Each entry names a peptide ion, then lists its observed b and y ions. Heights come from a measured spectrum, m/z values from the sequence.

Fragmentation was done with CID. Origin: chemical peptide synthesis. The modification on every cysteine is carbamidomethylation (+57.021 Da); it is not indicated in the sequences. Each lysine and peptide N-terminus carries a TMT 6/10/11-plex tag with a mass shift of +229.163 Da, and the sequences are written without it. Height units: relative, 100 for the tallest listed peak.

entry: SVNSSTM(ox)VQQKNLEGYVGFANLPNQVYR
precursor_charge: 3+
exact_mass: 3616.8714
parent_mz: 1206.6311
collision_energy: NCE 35
mz: [776.405, 832.956, 889.489, 946.519, 1003.532, 1011.041, 1039.551, 1051.529, 1074.569, 1121.083, 1156.123, 1170.617, 1179.588, 1220.153, 1221.637, 1272.662, 1278.659, 1307.646, 1333.716, 1365.202, 1377.727, 1421.744, 1544.790, 1597.812, 1601.811, 1640.855, 1722.387, 1726.855]
intensity: [29, 4, 17, 4, 12, 29, 8, 8, 12, 29, 17, 58, 100, 4, 4, 8, 33, 12, 12, 17, 17, 46, 4, 29, 8, 12, 17, 12]
label: ["y6", "b11^2", "y7", "b13^2", "y8", "b14^2", "b15^2", "b8", "y9", "b16^2", "y18^2", "b17^2", "b9", "y19^2", "y10", "b19^2", "y11", "b10", "y21^2", "b21^2", "y12", "b22^2", "y25^2", "y14", "y26^2", "b26^2", "b27^2", "y15"]